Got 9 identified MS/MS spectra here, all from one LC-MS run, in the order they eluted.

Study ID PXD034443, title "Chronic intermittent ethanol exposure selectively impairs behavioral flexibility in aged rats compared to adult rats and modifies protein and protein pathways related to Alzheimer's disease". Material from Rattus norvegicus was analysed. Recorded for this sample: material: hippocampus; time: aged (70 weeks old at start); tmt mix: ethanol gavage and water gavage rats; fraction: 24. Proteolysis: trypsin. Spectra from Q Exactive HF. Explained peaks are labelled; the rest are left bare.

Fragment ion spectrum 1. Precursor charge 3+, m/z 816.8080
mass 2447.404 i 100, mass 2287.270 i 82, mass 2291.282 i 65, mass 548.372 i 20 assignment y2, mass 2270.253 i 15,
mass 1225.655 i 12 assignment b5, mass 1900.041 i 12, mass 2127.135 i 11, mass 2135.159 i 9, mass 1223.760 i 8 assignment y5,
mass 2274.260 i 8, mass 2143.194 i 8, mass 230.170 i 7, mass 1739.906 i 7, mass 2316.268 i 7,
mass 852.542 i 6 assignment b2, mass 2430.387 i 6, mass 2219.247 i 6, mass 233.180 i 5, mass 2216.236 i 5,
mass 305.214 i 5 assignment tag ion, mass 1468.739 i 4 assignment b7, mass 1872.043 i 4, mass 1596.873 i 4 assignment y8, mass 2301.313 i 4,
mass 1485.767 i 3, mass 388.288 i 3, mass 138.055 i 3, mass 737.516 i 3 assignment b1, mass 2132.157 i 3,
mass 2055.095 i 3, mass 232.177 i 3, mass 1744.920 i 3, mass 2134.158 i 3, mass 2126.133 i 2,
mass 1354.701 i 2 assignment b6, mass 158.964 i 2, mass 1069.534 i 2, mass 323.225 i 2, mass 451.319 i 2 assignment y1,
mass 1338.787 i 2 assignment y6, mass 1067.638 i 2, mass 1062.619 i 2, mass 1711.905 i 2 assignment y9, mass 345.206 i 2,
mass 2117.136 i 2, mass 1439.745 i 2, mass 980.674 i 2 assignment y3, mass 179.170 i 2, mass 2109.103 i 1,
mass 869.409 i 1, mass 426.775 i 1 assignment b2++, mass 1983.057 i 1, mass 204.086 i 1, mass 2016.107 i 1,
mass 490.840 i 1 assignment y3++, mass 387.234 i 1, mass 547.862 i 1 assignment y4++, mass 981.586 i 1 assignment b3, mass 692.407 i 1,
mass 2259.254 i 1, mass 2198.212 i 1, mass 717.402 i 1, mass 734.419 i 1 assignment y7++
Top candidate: (tmtpro)-K(tmtpro)N(deam)EEDENK(tmtpro)PK(tmtpro) (prob. 0.90)
PTMs: a TMTpro tag on the N-terminus, a TMTpro tag on K1, deamidation on N2, a TMTpro tag on K8 and a TMTpro tag on K10 | Precursor mass error: +0.3 ppm

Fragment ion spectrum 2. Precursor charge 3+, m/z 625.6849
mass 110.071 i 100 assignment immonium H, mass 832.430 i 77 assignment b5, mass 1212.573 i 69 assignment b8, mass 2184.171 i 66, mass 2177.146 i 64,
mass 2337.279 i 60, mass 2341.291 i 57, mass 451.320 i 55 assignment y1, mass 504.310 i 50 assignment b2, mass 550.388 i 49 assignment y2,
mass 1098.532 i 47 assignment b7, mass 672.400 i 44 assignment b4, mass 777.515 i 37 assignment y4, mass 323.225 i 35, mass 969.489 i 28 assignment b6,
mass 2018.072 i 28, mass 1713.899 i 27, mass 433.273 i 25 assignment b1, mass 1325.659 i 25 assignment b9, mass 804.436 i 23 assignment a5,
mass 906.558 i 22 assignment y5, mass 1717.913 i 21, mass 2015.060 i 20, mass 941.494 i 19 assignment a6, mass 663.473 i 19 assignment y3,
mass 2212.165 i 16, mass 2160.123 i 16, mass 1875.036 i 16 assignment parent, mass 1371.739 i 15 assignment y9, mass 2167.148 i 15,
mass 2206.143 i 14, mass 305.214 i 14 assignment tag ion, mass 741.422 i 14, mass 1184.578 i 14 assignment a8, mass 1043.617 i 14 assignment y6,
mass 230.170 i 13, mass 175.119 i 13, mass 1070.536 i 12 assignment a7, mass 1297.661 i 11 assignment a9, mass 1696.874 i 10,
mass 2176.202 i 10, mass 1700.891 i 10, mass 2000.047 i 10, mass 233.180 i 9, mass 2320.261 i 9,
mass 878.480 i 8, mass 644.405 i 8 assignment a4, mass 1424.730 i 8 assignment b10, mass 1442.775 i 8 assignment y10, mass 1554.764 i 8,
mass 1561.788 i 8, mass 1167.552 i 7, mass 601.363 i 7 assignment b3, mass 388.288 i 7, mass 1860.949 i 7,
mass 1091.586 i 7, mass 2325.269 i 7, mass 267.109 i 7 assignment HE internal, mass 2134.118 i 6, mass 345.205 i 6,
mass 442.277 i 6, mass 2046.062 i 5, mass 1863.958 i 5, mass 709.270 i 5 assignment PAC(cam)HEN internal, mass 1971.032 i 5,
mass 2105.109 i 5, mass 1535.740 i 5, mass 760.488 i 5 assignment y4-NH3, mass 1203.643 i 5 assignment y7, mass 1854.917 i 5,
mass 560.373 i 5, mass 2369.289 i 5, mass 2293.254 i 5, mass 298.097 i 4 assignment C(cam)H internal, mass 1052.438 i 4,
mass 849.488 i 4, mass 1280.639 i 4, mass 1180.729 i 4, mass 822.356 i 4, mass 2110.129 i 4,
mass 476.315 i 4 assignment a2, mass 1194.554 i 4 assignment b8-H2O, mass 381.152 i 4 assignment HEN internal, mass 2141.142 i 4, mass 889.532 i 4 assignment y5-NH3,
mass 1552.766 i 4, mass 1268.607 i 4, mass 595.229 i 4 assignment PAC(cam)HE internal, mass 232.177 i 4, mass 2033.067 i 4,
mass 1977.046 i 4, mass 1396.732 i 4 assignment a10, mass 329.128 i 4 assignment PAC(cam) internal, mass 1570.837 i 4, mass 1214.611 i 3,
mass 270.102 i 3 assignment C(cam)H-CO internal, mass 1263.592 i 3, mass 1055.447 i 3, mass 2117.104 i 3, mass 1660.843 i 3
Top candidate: (tmtpro)-QAPAC(cam)HENLVK(tmtpro) (prob. 0.99)
PTMs: a TMTpro tag on the N-terminus, carbamidomethylation on C5 and a TMTpro tag on K11 | Precursor mass error: -0.0 ppm | Termini: one end was not made by the enzyme

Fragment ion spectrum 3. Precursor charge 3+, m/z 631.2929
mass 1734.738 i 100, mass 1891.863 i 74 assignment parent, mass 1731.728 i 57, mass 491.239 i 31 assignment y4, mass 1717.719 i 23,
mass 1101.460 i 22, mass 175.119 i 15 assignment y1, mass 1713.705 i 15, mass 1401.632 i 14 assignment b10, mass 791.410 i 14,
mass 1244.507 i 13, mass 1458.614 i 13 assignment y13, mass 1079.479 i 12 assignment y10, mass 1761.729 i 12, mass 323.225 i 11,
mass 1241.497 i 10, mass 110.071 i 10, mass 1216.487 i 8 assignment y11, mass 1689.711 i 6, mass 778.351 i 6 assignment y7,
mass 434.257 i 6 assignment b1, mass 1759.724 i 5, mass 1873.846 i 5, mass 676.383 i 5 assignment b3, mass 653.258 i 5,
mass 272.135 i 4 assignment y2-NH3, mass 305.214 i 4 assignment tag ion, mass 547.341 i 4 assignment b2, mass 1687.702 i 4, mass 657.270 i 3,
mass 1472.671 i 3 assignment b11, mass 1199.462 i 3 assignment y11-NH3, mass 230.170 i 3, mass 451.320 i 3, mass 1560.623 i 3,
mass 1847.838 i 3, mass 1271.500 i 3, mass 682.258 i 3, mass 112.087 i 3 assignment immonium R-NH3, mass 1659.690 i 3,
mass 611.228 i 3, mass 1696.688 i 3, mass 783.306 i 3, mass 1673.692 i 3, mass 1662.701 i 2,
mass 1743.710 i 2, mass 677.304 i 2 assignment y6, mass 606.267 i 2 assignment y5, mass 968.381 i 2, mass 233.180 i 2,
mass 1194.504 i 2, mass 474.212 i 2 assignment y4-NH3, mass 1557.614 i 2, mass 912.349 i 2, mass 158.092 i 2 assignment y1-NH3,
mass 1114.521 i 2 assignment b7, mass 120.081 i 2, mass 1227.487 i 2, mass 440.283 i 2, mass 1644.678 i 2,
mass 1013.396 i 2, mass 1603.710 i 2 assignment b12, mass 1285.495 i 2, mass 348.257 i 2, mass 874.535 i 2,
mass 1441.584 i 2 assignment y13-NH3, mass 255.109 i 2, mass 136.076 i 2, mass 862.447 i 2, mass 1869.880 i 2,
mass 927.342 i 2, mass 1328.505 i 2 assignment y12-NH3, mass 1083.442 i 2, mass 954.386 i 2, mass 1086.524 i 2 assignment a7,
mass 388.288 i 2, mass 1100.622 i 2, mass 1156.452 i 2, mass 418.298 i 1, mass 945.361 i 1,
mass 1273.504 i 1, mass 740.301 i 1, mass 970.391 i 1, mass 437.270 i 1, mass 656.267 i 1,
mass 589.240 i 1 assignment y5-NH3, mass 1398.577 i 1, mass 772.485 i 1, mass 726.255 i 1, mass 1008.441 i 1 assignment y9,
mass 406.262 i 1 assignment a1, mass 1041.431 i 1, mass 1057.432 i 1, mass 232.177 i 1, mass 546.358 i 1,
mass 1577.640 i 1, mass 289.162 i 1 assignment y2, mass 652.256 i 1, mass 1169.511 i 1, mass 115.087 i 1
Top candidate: (tmtpro)-ELEDATETADAMNR, carrying a sodium ion in place of a proton (+21.982 Da) at an undetermined site (prob. 0.90)

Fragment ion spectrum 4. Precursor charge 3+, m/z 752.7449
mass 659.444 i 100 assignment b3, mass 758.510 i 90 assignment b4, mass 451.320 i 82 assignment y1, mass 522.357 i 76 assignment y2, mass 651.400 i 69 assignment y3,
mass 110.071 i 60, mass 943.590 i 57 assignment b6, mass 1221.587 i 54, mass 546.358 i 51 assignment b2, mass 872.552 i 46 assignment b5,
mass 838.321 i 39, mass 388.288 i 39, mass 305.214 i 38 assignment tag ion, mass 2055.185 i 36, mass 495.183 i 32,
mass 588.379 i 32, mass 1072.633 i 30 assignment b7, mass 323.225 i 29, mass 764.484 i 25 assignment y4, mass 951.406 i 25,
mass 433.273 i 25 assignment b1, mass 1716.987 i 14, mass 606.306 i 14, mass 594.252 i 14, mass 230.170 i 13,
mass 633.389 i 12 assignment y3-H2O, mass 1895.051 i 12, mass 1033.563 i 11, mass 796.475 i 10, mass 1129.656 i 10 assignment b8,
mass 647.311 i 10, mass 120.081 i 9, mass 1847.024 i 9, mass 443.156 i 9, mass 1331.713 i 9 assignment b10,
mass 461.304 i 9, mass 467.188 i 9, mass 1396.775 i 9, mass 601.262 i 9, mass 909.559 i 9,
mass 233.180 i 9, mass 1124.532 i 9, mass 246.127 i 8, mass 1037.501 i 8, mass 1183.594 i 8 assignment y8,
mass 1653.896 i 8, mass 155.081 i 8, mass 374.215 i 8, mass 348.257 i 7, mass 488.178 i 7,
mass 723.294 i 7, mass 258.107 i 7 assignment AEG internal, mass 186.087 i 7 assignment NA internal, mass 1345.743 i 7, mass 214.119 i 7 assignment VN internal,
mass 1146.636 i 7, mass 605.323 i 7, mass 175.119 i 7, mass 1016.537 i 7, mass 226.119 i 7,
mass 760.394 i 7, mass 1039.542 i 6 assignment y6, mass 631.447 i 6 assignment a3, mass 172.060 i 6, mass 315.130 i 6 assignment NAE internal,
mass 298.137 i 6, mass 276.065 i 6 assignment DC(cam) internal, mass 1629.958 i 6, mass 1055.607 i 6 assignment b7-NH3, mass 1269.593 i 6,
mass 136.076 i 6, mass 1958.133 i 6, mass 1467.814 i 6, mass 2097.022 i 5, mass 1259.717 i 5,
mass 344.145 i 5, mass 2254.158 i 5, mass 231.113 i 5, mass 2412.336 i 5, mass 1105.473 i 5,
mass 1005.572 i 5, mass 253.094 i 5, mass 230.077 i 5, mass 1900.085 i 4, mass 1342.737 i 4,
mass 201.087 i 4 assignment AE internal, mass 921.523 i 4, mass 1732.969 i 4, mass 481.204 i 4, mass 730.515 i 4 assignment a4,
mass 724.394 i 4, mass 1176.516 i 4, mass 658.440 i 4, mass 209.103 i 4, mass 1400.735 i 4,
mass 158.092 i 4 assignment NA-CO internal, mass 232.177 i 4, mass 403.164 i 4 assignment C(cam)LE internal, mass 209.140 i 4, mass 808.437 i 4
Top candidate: (tmtpro)-QLLVNAEGSDC(cam)LEAK(tmtpro) as its M+1 isotope (prob. 0.99)
PTMs: a TMTpro tag on the N-terminus, carbamidomethylation on C11 and a TMTpro tag on K15

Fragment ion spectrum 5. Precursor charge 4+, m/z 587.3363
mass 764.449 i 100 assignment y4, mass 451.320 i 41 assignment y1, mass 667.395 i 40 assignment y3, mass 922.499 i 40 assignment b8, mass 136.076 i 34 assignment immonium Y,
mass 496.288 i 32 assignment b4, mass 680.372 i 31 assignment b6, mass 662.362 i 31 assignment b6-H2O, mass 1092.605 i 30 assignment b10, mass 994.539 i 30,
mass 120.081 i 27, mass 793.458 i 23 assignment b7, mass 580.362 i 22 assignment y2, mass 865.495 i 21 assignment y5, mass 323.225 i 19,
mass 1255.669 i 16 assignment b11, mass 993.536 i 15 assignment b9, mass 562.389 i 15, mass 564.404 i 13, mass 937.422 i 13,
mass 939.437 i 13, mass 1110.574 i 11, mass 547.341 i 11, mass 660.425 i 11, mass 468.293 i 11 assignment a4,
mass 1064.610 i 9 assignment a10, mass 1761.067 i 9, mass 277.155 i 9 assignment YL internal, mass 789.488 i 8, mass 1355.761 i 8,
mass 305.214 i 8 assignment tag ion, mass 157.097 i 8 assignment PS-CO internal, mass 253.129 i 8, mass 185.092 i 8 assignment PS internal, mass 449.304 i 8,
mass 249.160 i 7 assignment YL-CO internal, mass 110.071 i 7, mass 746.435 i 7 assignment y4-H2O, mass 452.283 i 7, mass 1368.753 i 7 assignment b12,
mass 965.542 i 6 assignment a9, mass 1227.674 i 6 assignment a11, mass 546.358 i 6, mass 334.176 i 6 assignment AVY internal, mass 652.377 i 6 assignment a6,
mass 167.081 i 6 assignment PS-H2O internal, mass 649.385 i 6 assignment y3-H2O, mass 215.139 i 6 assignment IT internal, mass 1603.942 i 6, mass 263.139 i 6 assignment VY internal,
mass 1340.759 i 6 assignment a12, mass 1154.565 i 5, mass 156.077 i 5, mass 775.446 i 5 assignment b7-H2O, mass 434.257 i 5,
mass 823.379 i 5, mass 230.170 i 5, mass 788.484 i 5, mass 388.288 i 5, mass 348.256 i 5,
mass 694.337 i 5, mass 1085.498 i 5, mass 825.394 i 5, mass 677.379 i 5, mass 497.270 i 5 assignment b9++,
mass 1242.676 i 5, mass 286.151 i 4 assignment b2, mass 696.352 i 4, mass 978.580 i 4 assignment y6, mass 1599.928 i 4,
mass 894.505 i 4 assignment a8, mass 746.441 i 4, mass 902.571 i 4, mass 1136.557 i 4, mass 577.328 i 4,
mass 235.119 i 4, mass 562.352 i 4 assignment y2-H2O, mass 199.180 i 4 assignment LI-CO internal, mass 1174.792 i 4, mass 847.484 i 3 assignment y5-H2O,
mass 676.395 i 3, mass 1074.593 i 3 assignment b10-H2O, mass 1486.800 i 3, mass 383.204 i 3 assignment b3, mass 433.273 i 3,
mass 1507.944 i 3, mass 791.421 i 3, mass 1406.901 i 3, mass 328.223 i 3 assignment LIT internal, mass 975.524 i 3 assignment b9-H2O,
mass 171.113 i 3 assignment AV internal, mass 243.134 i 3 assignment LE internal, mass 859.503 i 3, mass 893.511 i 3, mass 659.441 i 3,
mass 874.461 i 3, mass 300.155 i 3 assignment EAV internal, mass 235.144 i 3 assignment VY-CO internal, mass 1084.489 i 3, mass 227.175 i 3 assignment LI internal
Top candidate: REPLPSLEAVYLITPSEK(tmtpro) (prob. 0.99)
PTMs: a TMTpro tag on K18 | Precursor mass error: -0.3 ppm

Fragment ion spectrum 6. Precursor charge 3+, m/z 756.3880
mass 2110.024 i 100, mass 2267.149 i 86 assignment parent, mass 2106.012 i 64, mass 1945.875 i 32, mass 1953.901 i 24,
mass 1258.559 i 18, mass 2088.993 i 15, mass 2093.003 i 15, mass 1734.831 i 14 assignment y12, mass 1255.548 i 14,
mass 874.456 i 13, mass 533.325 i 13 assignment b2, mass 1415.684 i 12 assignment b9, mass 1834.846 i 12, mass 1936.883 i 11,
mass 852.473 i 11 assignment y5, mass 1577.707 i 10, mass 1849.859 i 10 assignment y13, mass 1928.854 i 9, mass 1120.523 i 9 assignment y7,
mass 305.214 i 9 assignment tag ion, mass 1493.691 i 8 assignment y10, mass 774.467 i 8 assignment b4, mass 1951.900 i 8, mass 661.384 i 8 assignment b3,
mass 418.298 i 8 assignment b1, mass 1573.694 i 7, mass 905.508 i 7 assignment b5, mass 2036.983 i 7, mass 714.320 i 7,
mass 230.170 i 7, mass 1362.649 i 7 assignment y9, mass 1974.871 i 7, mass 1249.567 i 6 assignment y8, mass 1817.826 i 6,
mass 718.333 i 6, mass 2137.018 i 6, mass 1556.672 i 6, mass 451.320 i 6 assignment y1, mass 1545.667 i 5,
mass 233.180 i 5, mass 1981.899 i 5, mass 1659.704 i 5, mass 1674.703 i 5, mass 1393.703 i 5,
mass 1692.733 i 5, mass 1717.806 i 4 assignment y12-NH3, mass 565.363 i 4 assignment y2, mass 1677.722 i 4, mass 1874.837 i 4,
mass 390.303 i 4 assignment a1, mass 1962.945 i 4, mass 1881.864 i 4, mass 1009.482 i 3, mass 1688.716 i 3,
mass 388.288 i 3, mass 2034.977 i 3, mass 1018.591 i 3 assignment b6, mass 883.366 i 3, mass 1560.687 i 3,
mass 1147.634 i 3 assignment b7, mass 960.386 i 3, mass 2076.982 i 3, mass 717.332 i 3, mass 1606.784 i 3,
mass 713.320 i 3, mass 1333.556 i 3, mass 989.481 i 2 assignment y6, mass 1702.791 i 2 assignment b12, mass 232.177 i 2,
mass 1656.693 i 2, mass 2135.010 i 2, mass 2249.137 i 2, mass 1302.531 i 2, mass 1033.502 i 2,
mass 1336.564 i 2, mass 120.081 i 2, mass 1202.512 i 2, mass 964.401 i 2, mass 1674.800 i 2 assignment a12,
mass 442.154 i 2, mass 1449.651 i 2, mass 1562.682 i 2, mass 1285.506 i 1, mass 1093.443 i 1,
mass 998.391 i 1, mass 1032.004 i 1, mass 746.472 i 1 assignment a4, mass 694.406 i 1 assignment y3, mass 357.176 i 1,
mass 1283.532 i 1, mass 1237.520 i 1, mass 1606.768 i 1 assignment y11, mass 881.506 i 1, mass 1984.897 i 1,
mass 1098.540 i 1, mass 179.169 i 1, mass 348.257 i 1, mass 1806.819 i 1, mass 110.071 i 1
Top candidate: (tmtpro)-IDQLMIEMDGTENK(tmtpro) + a sodium ion in place of a proton (+21.982 Da) (site open) (prob. 0.90)

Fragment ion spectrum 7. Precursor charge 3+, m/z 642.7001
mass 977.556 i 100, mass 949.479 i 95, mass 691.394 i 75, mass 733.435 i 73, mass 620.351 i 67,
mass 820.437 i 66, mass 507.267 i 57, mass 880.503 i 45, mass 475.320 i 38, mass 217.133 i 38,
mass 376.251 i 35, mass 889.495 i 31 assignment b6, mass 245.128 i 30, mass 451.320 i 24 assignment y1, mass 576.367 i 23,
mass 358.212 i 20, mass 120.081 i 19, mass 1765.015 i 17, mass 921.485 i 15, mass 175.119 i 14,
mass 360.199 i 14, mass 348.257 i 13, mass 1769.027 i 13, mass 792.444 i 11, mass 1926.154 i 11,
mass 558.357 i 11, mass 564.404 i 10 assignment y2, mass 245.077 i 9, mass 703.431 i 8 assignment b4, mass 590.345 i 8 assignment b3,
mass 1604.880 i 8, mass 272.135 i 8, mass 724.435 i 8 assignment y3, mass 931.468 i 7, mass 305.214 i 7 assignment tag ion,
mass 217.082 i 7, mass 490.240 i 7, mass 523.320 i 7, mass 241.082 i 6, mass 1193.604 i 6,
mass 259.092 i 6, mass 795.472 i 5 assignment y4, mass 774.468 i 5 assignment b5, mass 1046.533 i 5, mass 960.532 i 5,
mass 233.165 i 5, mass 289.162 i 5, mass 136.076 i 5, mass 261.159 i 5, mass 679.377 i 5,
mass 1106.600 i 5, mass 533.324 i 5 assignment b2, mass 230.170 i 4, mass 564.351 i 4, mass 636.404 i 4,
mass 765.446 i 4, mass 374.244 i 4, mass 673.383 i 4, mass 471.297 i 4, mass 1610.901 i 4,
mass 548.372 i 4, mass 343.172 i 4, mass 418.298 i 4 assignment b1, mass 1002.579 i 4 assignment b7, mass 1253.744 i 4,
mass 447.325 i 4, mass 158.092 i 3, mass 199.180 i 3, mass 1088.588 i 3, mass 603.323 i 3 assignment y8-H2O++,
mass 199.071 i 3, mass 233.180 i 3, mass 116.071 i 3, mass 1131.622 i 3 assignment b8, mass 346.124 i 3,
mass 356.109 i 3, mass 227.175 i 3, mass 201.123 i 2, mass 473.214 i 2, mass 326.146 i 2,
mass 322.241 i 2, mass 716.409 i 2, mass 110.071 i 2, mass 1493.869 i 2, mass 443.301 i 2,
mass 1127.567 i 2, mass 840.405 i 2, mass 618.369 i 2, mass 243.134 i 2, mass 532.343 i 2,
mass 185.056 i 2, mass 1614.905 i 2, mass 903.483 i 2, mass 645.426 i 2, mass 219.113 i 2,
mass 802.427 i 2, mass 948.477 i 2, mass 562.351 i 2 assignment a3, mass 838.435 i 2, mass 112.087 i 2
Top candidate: (tmtpro)-LN(deam)GLADLEAC(cam)IK(tmtpro) (prob. 0.90)
PTMs: a TMTpro tag on the N-terminus, deamidation on N2, carbamidomethylation on C10 and a TMTpro tag on K12 | Precursor mass error: -0.2 ppm

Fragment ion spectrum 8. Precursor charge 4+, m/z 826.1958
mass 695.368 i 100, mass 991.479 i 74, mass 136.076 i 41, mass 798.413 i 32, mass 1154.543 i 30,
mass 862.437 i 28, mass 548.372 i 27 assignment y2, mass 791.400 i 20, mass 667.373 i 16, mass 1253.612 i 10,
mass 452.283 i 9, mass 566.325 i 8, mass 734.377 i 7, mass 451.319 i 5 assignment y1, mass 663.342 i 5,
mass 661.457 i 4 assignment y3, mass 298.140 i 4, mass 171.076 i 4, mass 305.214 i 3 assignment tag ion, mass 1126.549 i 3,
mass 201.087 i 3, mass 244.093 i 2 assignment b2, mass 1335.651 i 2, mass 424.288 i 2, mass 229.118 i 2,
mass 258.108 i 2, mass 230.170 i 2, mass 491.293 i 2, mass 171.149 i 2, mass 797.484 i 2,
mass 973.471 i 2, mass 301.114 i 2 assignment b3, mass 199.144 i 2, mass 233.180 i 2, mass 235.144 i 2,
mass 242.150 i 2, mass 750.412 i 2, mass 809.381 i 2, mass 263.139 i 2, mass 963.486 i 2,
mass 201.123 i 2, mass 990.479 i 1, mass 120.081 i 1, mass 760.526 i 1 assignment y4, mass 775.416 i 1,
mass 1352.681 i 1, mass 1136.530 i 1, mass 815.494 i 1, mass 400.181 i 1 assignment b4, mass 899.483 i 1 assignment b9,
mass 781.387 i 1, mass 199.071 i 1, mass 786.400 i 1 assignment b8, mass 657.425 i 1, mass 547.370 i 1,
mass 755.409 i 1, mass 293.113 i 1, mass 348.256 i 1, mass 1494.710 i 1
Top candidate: NEGVSSVLLGASNAEQLM(ox)ENIGAIQVLPK(tmtpro) (prob. 0.90)
PTMs: oxidation on M18 and a TMTpro tag on K29 | Precursor mass error: -0.6 ppm

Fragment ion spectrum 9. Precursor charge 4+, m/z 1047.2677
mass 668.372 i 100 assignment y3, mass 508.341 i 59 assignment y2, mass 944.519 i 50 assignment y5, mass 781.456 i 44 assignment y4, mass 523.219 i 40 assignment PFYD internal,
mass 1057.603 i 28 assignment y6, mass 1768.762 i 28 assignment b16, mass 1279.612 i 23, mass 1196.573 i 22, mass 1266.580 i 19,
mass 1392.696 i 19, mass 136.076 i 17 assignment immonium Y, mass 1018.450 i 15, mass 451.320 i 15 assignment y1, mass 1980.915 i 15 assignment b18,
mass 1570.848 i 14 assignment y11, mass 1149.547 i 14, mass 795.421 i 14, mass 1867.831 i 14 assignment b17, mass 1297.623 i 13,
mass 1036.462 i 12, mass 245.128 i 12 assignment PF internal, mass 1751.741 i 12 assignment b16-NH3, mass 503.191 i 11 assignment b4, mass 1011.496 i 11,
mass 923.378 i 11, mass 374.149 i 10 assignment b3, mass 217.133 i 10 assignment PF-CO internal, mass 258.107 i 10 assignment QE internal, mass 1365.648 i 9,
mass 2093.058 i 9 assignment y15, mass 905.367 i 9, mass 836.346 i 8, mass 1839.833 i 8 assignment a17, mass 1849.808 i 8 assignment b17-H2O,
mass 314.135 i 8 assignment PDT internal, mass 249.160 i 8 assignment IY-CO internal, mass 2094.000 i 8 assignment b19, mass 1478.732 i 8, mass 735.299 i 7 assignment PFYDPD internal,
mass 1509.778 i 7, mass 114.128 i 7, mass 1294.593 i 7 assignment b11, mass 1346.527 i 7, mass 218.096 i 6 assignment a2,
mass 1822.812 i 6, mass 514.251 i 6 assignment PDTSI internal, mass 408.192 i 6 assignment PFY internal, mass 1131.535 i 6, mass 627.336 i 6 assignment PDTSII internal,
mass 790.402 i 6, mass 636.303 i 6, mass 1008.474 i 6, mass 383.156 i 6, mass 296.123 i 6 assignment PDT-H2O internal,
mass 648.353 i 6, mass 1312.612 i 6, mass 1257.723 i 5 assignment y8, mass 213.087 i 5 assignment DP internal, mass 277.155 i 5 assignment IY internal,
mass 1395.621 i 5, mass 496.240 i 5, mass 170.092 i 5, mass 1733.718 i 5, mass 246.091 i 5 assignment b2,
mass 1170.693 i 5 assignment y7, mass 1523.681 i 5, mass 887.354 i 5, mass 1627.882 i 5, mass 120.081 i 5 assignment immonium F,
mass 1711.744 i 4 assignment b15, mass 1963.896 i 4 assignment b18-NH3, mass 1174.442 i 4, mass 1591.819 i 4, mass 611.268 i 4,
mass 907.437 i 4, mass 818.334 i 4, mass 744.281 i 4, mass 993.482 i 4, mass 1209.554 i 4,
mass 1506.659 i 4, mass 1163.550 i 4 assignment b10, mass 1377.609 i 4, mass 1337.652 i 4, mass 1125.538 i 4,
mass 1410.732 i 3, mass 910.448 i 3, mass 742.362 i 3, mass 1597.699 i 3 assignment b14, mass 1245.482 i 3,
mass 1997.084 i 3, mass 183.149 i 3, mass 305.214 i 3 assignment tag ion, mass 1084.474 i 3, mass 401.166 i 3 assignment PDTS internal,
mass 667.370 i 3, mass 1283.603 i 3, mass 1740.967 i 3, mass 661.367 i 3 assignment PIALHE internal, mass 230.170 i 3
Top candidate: NMQEPIALHEMDTSNGVLLPFYDPDTSIIYLC(cam)GK(tmtpro) (prob. 0.99)
PTMs: carbamidomethylation on C32 and a TMTpro tag on K34 | Precursor mass error: -0.4 ppm